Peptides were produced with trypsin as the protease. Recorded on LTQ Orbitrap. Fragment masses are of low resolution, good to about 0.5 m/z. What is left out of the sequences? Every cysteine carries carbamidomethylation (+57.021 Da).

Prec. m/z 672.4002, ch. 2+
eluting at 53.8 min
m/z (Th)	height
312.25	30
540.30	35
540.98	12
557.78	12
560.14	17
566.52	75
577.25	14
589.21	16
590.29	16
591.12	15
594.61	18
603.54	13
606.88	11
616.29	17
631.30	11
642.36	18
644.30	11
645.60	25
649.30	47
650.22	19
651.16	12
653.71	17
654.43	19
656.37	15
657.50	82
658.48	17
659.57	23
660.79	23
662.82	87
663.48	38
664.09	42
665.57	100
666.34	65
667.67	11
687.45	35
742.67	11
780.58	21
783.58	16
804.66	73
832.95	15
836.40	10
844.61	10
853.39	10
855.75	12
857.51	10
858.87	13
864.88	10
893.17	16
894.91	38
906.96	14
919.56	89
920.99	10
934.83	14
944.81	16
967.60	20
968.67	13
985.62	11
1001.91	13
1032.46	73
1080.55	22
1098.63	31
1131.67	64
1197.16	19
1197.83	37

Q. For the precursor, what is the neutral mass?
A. Neutral mass: 1342.786 Da; formula: (m/z − 1.00728) × 2.

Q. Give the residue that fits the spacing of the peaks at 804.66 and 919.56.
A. The residue matching the gap of 114.90 is aspartate (D), residue mass 115.03.

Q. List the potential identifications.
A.
- IVVLDFPSNLVK (near certain, 99%)

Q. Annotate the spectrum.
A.
919.56,y8
657.50,y6
566.52,y10++
1032.46,y9
804.66,y7
1131.67,y10
663.48,precursor-H2O++
1197.83,b11
540.30,b5
687.45,b6
1098.63,b10
312.25,b3
1080.55,b10-H2O
967.60,b9-H2O
658.48,y6 isotope
560.14,y5
968.67,b9-H2O isotope
985.62,b9
853.39,b8-H2O

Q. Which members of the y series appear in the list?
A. y5, y6, y7, y8, y9 and y10.